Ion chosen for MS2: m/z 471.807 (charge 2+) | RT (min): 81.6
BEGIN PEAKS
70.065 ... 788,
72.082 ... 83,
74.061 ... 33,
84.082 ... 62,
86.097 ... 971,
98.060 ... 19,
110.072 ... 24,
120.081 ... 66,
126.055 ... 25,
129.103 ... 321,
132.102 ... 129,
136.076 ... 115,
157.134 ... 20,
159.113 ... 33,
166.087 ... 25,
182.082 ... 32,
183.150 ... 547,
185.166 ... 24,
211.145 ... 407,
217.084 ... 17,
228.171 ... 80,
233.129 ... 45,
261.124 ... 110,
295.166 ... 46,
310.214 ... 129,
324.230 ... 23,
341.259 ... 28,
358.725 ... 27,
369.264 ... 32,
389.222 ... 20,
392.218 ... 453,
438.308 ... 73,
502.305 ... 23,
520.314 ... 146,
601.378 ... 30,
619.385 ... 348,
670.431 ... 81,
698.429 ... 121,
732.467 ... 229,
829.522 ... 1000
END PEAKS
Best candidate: LPLVKPYL
Posterior probability: 0.99
Mods: none
Theoretical neutral mass: 941.5950 Da
Share of listed intensity explained: 88%
Residues whose order the peaks leave open: none
Matched peaks:
P immonium 70.07
V immonium 72.08
K-NH3 immonium 84.08
L/I immonium 86.10
y1 132.10
Y immonium 136.08
a2 183.15
b2 211.15
int(VK) 228.17
int(PY-CO) 233.13
int(PY) 261.12
y2 295.17
int(PLV) 310.21
b3 324.23
int(KPY) 389.22
y3 392.22
int(PLVK) 438.31
y4-H2O 502.31
y4 520.31
y5 619.39
int(PLVKPY) 698.43
y6 732.47
y7 829.52

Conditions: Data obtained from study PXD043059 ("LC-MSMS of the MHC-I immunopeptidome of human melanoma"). The origin of the sample is Homo sapiens. Conditions of this sample: extract: MHC class I immunoprecipitated peptides. The peptides were not produced by a protease digestion step. Instrument = orbitrap.